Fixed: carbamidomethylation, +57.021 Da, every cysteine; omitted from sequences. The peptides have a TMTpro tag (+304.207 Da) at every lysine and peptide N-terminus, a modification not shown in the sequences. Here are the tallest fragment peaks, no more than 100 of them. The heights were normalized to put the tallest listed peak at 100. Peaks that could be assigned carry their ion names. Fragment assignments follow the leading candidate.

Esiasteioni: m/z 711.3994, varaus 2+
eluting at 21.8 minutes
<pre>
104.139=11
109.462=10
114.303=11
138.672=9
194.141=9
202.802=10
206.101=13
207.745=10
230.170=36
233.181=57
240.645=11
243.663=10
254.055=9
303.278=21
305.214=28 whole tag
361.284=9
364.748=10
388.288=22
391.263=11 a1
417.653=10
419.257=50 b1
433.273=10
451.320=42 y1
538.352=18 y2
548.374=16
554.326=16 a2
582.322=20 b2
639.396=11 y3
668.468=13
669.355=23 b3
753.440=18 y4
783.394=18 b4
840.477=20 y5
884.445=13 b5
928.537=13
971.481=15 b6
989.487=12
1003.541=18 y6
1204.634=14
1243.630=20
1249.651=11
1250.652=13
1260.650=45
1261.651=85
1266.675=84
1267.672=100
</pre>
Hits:
  NYSNTSK	high
Modifications: only the fixed ones
Monoisotopic mass: 1420.7807 Da
Precursor error: +2.5 ppm
Intensity explained: 31%
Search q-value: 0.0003
Protein match: Anaphase-promoting complex subunit 4 (ANAPC4, Q9UJX5)
Species: Homo sapiens
Neutral mass: 1420.784 Da
Residues whose order the peaks leave open: none

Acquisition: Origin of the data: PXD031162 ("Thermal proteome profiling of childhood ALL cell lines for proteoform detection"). Source species: Homo sapiens. Sample conditions: material: cells; health: childhood B cell precursor acute lymphoblastic leukemia; extract: soluble protein after heat treatment; fraction: 57. Digestion was done with trypsin. The fragmentation method was HCD, and the measurements were made on Q Exactive HF.